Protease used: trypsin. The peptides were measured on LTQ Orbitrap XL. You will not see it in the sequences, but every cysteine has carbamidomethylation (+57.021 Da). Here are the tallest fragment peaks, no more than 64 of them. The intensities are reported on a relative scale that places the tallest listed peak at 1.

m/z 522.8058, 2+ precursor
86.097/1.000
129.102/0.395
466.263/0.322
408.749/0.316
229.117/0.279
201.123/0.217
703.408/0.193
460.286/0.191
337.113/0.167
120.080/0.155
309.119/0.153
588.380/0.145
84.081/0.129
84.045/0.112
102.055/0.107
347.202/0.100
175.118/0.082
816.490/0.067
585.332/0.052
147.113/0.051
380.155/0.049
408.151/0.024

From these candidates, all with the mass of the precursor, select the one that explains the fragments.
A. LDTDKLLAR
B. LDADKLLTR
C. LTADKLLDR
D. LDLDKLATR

It's D: LDLDKLATR.

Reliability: 99%
Fragment annotation:
84.081 → Imm-K-NH3
86.097 → Imm-L/I
175.118 → y1
201.123 → a2
229.117 → b2
347.202 → y3
408.749 → y7²⁺
460.286 → y4
466.263 → y8²⁺
588.380 → y5
703.408 → y6
816.490 → y7